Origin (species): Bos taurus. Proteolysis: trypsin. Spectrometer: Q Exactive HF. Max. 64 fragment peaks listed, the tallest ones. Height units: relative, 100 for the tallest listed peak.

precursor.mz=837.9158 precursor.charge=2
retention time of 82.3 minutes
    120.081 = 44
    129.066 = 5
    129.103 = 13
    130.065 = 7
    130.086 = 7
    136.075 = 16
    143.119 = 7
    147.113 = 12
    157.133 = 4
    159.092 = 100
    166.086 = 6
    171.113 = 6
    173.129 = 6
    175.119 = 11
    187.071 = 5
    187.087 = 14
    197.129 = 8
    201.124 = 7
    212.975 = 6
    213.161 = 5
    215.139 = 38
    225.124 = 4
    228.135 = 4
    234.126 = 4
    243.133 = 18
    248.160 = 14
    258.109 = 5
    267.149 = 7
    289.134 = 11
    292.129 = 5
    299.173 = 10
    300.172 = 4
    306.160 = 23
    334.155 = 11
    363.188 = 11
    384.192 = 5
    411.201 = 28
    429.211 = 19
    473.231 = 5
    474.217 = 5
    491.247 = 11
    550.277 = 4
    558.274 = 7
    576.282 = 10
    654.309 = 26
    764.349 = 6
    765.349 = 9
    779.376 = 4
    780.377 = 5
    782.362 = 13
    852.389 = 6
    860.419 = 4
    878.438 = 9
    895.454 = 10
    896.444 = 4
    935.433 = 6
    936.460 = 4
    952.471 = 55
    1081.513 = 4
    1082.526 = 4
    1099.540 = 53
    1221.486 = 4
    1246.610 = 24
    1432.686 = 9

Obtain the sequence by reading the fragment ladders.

Converting the precursor at m/z 837.9158 (2+) to neutral mass gives 1673.817 Da.

With water plus a proton (19.018) as the starting point, the y ladder from the C-terminus reads:
y1 147.113: +128.095 = K
y2 248.160: +101.047 = T
y3 363.188: +115.028 = D
y4 491.247: +128.059 = Q
y5 654.309: +163.062 = Y
y6 782.362: +128.053 = Q
y7 895.454: +113.092 = L/I
y8 952.471: +57.017 = G
y9 1099.540: +147.069 = F
y10 1246.610: +147.070 = F
y11 1432.686: +186.076 = W
Subtracting the last y ion from MH+: 242.14 = a gap that fits E + L/I, or K + N (order open)

The b series is read from the N-terminus and starts from a proton (1.007):
b2 243.133: +242.126 = a gap that fits E + L/I, or K + N (order open)
b3 429.211: +186.078 = W
b4 576.282: +147.071 = F
b6 780.377: +204.095 = a gap that fits F + G (order open)

What the steps support is [242.126]WFFGLQYQDTK; they leave the rest open. L stands for leucine or isoleucine, which have the same mass.

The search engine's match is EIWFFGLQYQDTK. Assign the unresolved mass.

EI accounts for the 242.126 gap (calc. 242.127).
Its calculated mass is 1673.809 Da, and the precursor gives 1673.817.

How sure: 0.99
Assignments: immonium F 120.081 | y1-H2O 129.103 | y1-NH3 130.086 | immonium Y 136.075 | GL-CO internal 143.119 | y1 147.113 | immonium W 159.092 | GL internal 171.113 | a2 215.139 | b2-H2O 225.124 | b2 243.133 | y2 248.160 | QY internal 292.129 | GLQ internal 299.173 | IW internal 300.172 | WF-CO internal 306.160 | WF internal 334.155 | y3 363.188 | b3-H2O 411.201 | b3 429.211 | y4-H2O 473.231 | y4-NH3 474.217 | y4 491.247 | y9^2+ 550.277 | b4-H2O 558.274 | b4 576.282 | y5 654.309 | y6-H2O 764.349 | y6-NH3 765.349 | b6 780.377 | y6 782.362 | y7 895.454 | y8 952.471 | y9-NH3 1082.526 | y9 1099.540 | y10 1246.610 | y11 1432.686